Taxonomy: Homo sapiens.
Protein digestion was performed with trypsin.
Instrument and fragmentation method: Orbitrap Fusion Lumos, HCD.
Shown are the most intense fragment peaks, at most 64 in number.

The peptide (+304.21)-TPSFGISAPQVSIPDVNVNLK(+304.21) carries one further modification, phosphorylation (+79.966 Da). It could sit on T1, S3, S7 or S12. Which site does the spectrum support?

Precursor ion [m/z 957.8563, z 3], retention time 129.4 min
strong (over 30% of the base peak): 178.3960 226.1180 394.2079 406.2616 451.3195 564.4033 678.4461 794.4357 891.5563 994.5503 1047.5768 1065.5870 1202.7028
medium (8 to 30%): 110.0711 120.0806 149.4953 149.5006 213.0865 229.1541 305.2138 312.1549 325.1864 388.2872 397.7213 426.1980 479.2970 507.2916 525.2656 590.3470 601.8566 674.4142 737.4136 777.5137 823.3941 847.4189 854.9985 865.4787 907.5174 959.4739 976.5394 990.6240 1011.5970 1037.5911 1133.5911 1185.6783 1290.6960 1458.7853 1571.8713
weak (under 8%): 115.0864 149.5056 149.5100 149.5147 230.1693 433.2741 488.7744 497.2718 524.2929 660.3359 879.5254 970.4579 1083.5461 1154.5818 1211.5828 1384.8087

S12 is the modified position, so the peptide reads (+304.21)-TPSFGISAPQVS(+79.97)IPDVNVNLK(+304.21). b7 at 994.5503, b8 at 1065.5870 and b10 at 1290.6960 can be explained by S12 but not by S7. ion(s): b5 at 794.4357, b7 at 994.5503 and b8 at 1065.5870 | fits: S12 | does not fit: S3. There is a fit between b1 at 406.2616, b7 at 994.5503 and b8 at 1065.5870 and S12, and none between b1 at 406.2616, b7 at 994.5503 and b8 at 1065.5870 and T1.

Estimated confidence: confident
Fragment matches:
y1	451.3195
y2	564.4033
y3	678.4461
y4	777.5137
y5	891.5563
y6	990.6240
y8	1202.7028
y8 2+	601.8566
b1	406.2616
b3	590.3470
b4	737.4136
b5	794.4357
b6	907.5174
b7	994.5503
b8	1065.5870
b10	1290.6960
y8-NH3	1185.6783
y10-H3PO4	1384.8087
y13-H3PO4 2+	854.9985
b7-H2O	976.5394
b8-H2O	1047.5768
b12-H3PO4	1458.7853
b13-H3PO4	1571.8713
a6	879.5254
a8	1037.5911
int PD	213.0865
int PQ	226.1180
int PDV	312.1549
int PQV	325.1864
int PDVN	426.1980
int PDVNV	525.2656
imm F	120.0806
whole tag	305.2138